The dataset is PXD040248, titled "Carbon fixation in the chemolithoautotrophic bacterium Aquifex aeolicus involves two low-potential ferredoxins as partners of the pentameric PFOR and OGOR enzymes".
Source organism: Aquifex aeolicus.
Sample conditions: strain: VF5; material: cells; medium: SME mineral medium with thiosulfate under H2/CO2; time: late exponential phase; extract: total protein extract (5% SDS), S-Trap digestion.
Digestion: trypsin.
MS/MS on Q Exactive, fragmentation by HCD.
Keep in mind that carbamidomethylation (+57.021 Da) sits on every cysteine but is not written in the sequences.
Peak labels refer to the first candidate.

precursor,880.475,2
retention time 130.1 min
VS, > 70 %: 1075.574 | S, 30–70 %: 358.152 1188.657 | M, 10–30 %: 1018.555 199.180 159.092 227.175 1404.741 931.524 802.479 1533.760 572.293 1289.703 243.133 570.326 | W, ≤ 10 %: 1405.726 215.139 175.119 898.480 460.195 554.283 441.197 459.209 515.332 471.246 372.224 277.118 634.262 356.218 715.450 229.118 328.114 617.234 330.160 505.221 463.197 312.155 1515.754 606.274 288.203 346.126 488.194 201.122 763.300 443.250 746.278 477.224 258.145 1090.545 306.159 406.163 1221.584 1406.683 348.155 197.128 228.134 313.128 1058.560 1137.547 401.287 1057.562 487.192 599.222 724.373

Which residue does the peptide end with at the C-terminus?
The residue is arginine (R).

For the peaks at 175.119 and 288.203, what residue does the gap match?
Observed difference: 113.084. Matching residue: leucine or isoleucine (L/I). Residue mass: 113.084.

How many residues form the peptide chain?
Peptide length = 16 residues.

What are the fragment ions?
mz,ion
1075.57,y10
1188.66,y11
1018.56,y9
199.18,a2
227.18,b2
1404.74,y13
931.52,y8
802.48,y7
1533.76,y14
572.29,b5
1289.70,y12
243.13,LE internal
215.14,TL internal
175.12,y1
554.28,b5-H2O
459.21,LEDT internal
515.33,y4
471.25,b4
356.22,b3
715.45,y6
328.11,EDT-H2O internal
1515.75,y14-H2O
288.20,y2
346.13,EDT internal
201.12,SI internal
443.25,a4
258.15,LGS internal
197.13,TL-H2O internal
228.13,IN internal
1058.56,y10-NH3
401.29,y3
1057.56,y10-H2O

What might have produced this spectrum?
LLEDTLGSESSINLIR
Probability: 99%

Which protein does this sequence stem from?
CRISPR-associated helicase Cas3 (aq_371, O66694), residues 424 to 439.

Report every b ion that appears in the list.
b2, b3, b4 and b5.

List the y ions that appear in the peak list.
y1, y2, y3, y4, y6, y7, y8, y9, y10, y11, y12, y13 and y14.

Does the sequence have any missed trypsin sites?
It has none.